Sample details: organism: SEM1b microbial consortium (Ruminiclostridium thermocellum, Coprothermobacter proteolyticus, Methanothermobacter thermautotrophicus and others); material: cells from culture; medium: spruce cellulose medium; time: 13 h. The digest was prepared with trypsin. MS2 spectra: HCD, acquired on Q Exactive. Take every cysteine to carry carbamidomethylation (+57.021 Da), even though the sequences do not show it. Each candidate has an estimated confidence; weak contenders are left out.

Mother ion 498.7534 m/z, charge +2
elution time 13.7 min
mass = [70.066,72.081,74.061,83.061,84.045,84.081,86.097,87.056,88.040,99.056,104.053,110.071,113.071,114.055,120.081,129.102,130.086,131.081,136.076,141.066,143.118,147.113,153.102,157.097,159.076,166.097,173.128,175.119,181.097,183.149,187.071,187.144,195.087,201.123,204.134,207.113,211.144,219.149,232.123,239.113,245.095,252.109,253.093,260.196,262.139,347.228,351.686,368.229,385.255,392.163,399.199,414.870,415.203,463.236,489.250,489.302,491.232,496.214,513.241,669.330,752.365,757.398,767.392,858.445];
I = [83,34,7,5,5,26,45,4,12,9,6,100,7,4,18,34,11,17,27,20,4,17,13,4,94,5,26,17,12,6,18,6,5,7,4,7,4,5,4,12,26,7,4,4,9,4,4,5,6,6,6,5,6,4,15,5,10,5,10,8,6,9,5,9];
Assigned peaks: y1 at 147.11, y2 at 260.20, y3 at 347.23, y5 at 489.30, y7 at 767.39, y9++ at 463.24, b2 at 159.08, y1-H2O at 129.10, y1-NH3 at 130.09, b2-H2O at 141.07, a2 at 131.08, Imm-K-NH3 at 84.08, Imm-L/I at 86.10, Imm-Y at 136.08
Match: ASAN(deam)YAASLK (95%)
Elemental formula: C43H69N11O16; Monoisotopic mass: 995.4924 Da; Precursor error: -0.1 ppm; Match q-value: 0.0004; Protein match: Branched-chain-amino-acid aminotransferase (ilvK, L7VNM0); Taxon: Thermoclostridium stercorarium; Residues whose order the peaks leave open: N4-Y5